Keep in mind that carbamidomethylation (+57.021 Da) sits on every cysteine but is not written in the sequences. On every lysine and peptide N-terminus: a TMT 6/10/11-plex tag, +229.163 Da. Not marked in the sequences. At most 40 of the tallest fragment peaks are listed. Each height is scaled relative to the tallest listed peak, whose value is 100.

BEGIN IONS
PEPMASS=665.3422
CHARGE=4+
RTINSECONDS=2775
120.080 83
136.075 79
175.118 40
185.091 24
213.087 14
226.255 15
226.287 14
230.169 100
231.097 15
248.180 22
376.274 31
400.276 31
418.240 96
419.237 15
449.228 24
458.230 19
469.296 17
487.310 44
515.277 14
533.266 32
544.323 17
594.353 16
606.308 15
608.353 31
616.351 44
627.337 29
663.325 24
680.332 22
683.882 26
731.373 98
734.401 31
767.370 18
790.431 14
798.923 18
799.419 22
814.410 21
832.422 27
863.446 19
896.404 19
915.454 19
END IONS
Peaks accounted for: 175.118 is y1 +R, 418.240 is y4 +GSV, 533.266 is y5 +D, 680.332 is y6 +F, 767.370 is y7 +S, 896.404 is y8 +E, 627.337 is y9^2 +K, 683.882 is y10^2 +L, 734.401 is y11^2 +T, 798.923 is y12^2 +E, 863.446 is y13^2 +E, 400.276 is b2 +GL, 487.310 is b3 +S, 616.351 is b4 +E, 731.373 is b5 +D, 832.422 is b6 +T, 469.296 is b3-H2O, 814.410 is b6-H2O, 915.454 is b7-H2O, 213.087 is TE-H2O internal, 231.097 is TE internal, 120.080 is Imm-F, 230.169 is cleaved tag, 799.419 is y12^2 13C
Peptide candidates:
1. GLSEDTTEETLKESFDGSVR, probability 0.99
Mods: only the fixed ones
Elemental formula: C107[13C]8H186N26[15N]2O43
Theoretical neutral mass: 2657.3438 Da
Explained intensity: 70%
Bonds covered: 16 of 19
Protein match: Nucleolin (NCL, P19338)
Location: 578-597
Order not shown by the fragments: G1-L2, G17-V19

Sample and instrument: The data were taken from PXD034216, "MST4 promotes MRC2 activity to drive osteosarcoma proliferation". Organism: Homo sapiens. Experimental condition: strain: SaOS-2; material: osteosarcoma cells; tmt mix: MST4 overexpression and empty vector control, three replicates each. Proteins were proteolysed with trypsin. How were the spectra acquired? On Orbitrap Fusion, using HCD.